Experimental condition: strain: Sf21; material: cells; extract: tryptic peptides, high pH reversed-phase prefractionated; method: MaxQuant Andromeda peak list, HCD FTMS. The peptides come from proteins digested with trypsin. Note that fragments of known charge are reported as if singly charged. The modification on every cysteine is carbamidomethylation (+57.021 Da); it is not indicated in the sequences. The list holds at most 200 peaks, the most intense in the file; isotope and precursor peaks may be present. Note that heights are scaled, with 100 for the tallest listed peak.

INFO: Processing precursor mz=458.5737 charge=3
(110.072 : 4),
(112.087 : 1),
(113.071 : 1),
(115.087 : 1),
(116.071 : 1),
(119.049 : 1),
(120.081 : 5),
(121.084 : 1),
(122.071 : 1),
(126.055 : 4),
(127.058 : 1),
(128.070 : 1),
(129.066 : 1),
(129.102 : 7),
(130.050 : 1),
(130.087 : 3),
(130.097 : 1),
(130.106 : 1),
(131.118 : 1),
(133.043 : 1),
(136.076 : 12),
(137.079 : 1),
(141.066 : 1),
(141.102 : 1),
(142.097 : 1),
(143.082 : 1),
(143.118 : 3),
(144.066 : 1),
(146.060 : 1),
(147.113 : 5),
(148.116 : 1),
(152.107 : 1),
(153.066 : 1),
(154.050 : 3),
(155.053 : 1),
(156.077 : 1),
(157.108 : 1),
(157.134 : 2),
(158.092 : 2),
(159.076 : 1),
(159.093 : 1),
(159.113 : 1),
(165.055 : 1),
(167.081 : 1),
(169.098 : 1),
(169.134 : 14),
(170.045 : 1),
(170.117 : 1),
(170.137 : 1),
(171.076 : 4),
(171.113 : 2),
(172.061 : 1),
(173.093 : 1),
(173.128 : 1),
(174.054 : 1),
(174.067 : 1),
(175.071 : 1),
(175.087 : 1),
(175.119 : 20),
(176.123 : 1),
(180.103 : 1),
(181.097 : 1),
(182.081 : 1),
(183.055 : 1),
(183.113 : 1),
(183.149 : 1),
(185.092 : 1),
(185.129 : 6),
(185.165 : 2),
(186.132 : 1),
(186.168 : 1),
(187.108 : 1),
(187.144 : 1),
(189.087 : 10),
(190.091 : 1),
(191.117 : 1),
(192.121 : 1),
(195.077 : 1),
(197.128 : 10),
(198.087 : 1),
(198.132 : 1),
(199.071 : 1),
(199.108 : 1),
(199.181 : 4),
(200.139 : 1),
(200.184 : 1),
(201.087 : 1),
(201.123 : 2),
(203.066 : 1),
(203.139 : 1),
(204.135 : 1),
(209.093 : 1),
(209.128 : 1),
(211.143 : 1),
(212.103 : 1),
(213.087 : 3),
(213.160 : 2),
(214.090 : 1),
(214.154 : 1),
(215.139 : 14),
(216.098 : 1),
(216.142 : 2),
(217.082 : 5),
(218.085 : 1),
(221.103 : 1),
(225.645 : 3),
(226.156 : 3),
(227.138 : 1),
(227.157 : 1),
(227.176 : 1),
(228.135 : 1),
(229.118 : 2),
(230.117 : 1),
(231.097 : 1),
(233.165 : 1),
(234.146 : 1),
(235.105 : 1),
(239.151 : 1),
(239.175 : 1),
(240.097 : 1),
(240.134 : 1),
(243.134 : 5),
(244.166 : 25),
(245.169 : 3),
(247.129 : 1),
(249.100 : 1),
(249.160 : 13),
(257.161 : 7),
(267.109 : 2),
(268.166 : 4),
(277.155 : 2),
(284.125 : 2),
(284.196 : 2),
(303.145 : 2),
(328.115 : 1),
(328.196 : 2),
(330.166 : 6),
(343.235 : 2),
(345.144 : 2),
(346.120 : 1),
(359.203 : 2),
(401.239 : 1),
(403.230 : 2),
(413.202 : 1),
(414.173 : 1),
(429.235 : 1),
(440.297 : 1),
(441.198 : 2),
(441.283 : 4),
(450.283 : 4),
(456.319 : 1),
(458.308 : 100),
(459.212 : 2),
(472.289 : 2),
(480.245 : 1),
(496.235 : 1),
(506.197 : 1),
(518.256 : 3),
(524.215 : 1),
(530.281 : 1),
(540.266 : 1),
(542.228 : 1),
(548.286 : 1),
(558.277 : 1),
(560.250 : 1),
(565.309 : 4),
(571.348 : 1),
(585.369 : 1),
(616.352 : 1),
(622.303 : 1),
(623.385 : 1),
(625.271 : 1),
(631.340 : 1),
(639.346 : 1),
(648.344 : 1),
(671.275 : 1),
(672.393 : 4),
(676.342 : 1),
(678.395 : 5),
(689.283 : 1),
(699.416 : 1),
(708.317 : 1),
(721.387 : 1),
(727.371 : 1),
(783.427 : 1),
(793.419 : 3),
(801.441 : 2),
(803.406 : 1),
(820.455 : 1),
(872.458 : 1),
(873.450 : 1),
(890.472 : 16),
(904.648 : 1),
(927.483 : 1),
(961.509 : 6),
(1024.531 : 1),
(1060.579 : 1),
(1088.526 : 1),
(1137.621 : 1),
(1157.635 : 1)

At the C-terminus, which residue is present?
Arginine [R].

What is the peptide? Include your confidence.
1) SEPVAPDIDFKR: firm

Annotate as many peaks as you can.
Imm-R-NH3: 112.087
Imm-F: 120.081
Imm-F isotope: 121.084
y1-H2O: 157.108
y1-NH3: 158.092
y1: 175.119
y1 isotope: 176.123
a2: 189.087
a2 isotope: 190.091
b2-H2O: 199.071
b2: 217.082
b2 isotope: 218.085
y3²⁺: 225.645
int PVA: 268.166
int APD: 284.125
b4: 413.202
int PDID: 441.198
y3: 450.283
int PVAPD: 480.245
y4-NH3: 548.286
y4: 565.309
y5: 678.395
y6: 793.419
y7-H2O: 872.458
y7-NH3: 873.450
y7: 890.472
y8: 961.509
y9: 1060.579
y10: 1157.635